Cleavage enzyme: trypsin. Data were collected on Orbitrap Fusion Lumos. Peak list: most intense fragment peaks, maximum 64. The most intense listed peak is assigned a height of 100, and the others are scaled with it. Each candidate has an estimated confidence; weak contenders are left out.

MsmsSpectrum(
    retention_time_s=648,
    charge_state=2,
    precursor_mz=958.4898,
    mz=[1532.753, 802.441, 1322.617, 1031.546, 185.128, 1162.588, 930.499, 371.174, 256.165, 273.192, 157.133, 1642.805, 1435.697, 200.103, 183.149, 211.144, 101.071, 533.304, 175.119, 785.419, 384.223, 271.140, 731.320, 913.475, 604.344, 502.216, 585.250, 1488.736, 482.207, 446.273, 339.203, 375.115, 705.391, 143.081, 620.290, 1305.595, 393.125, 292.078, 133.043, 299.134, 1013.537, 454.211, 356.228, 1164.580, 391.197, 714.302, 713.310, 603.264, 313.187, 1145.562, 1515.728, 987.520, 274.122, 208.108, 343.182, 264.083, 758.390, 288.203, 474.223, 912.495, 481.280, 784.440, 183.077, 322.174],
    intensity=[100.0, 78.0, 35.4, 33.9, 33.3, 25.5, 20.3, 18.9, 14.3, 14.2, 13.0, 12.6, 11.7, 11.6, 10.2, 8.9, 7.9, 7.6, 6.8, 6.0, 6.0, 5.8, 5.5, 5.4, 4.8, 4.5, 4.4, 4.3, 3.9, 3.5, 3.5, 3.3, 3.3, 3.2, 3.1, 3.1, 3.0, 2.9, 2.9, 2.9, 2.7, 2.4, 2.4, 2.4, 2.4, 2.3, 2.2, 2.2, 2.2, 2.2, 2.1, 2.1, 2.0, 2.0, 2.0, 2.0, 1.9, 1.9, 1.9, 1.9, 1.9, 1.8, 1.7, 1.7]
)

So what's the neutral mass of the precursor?
1914.965 Da. Working: subtract the proton mass 1.00728 from the m/z, then multiply by 2.

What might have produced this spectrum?
LAAQPLC[Carbamidomethyl]MTQPTASGTLR
Certainty: 0.99
Alternatives: none

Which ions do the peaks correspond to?
y1 at 175.12, y2 at 288.20, y4 at 446.27, y5 at 533.30, y6 at 604.34, y7 at 705.39, y8 at 802.44, y9 at 930.50, y10 at 1031.55, y11 at 1162.59, y12 at 1322.62, y13 at 1435.70, y14 at 1532.75, b2 at 185.13, b3 at 256.17, b4 at 384.22, b5 at 481.28, y8-NH3 at 785.42, y9-H2O at 912.50, y9-NH3 at 913.48, y10-H2O at 1013.54, y11-NH3 at 1145.56, y12-NH3 at 1305.60, y14-NH3 at 1515.73, y15-H2O at 1642.81, a2 at 157.13, a4 at 356.23, int(AA) at 143.08, int(PL-CO) at 183.15, int(AQ) at 200.10, int(PL) at 211.14, int(C[Carbamidomethyl]M-CO) at 264.08, int(AAQ) at 271.14, int(LC[Carbamidomethyl]) at 274.12, int(C[Carbamidomethyl]M) at 292.08, int(QPL) at 339.20, int(PLC[Carbamidomethyl]) at 371.17, int(C[Carbamidomethyl]MT-H2O) at 375.12, int(C[Carbamidomethyl]MT) at 393.13, int(PLC[Carbamidomethyl]M) at 502.22, int(PLC[Carbamidomethyl]MT) at 603.26, int(PLC[Carbamidomethyl]MTQ) at 731.32, imm(Q) at 101.07, imm(C(cam)) at 133.04

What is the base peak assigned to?
The peak at m/z 1532.753 is assigned to y14, which represents the last 14 residues (PLCMTQPTASGTLR), charge 1+.